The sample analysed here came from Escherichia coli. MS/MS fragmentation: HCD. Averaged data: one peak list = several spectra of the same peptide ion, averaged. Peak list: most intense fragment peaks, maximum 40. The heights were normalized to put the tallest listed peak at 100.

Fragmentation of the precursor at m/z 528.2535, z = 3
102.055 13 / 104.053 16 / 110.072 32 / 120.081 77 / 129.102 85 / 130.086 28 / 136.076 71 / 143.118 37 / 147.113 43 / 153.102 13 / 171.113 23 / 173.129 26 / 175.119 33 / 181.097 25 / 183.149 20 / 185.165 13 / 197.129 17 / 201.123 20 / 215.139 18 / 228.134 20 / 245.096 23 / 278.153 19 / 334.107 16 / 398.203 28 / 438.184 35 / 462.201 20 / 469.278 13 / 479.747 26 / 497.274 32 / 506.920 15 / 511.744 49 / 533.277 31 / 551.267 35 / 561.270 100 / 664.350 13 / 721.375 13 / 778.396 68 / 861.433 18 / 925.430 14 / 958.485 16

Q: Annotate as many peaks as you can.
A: y1 (147.113), y2 (278.153), y3 (438.184), y4 (551.267), y5 (664.350), y6 (721.375), y7 (778.396), y8 (925.430), y9²⁺ (511.744), b4 (462.201), b5 (561.270), y1-H2O (129.102), y1-NH3 (130.086), y8-CH4SO (861.433), y9-CH4SO (958.485), y9-CH4SO²⁺ (479.747), b4-CH4SO (398.203), b5-CH4SO (497.274), a5 (533.277), precursor-CH4SO³⁺ (506.920), internal GGL (228.134), internal DAM[+15.9949] (334.107), imm M (104.053)

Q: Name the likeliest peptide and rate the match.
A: KDAM[+15.9949]VPM[+15.9949]GGLLC[+57.0215]MK
Probability correct: 0.99
Other possibilities: none close

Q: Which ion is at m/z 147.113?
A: The ion y1 accounts for m/z 147.113: the last residue (K), charge 1+.

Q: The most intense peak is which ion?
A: Ion: b5. m/z: 561.270. Corresponds to the first 5 residues (KDAMV), charge 1+.